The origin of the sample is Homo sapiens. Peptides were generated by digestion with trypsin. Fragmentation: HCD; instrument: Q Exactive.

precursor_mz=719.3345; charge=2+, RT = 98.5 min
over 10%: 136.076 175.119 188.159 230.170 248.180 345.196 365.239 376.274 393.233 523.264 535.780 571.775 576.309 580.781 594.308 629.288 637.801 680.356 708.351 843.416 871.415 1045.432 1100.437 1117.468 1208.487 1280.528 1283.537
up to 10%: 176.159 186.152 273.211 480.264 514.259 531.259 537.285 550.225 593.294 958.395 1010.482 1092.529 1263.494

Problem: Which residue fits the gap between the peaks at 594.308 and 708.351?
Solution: Measured gap 114.043 versus residue mass 114.043: a match to asparagine (N).

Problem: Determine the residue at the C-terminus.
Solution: The residue is tyrosine (Y).

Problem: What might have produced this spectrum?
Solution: [+229.1629]-YSGGNYRDNY (near certain, 99%)

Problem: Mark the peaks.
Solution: intact tag (230.17), b5 (708.35), imm(Y) (136.08), b8++ (571.78), y9 (1045.43), b1 (393.23), b4 (594.31), a1 (365.24), b6 (871.42), a6 (843.42), a5 (680.36), b7-NH3 (1010.48), b3 (537.29), b7++ (514.26), b2 (480.26), y8 (958.40), y4-NH3 (550.23)

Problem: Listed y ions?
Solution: y8 and y9.